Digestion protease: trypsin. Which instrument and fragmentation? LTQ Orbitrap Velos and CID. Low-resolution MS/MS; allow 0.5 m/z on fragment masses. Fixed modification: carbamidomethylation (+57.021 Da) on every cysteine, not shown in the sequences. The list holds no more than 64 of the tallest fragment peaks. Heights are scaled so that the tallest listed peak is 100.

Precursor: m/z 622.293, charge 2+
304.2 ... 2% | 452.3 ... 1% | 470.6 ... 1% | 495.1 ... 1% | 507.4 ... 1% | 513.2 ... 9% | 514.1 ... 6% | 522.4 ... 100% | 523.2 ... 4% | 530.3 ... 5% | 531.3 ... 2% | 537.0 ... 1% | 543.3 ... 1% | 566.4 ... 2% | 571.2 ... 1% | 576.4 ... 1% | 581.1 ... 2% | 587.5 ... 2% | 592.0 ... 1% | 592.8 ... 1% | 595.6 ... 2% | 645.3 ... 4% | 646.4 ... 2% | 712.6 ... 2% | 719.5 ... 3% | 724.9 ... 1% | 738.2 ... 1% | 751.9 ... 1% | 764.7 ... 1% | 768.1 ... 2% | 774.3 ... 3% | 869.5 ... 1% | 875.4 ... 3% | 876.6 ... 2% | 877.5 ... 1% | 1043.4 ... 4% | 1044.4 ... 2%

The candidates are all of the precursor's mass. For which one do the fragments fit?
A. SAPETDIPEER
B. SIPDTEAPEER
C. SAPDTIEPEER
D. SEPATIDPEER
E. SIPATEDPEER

Option E. The b and y ions that match come to 4 for A, 5 for B, 4 for C, 4 for D and 8 for E.

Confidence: 99%
Marked peaks:
304.2 → y2
513.2 → y4-NH3
522.4 → y9 2+
530.3 → y4
531.3 → y4 M+1
645.3 → y5
646.4 → y5 M+1
774.3 → y6
875.4 → y7
876.6 → y7 M+1
1043.4 → y9
1044.4 → y9 M+1